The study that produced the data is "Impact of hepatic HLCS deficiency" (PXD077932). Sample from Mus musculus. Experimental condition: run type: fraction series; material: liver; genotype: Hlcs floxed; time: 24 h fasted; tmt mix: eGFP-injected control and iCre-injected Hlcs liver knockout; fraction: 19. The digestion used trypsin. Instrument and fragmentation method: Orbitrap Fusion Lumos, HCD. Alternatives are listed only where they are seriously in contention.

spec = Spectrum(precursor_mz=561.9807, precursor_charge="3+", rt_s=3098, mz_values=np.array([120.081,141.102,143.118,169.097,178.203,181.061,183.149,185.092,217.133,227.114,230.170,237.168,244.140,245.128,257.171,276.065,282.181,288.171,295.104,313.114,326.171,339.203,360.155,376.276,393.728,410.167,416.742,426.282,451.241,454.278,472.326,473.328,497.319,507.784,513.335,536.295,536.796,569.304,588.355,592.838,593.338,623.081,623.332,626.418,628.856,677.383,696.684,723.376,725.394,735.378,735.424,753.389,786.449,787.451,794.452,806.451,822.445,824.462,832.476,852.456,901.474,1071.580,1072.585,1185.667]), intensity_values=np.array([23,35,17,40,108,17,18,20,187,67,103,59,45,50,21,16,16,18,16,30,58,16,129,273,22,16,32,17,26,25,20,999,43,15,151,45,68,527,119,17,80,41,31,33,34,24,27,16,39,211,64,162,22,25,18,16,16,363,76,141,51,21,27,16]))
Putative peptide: SRPIDPSVPFDPK(tmt)
Estimated confidence: very high, 99%
Modifications: a TMT 6/10/11-plex tag on K13; Elemental formula: C74[13C]4H123N18[15N]O22; Bond coverage: 9 of 12; Organism: Mus musculus; Measured neutral mass: 1682.920 Da; Residues the ladder does not order: S1-R2, P3-I4, P6-S7
Explained peaks:
376.276: y1
473.328: y2
237.168: y2 2+
588.355: y3
735.424: y4
832.476: y5
416.742: y5 2+
244.140: b2
454.278: b4
569.304: b5
753.389: b7
852.456: b8
227.114: b2-NH3
735.378: b7-H2O
426.282: a4
725.394: a7
824.462: a8
185.092: int(PS)
217.133: int(PF-CO)
245.128: int(PF)
326.171: int(PID)
360.155: int(PFD)
120.081: imm. F
230.170: tag ion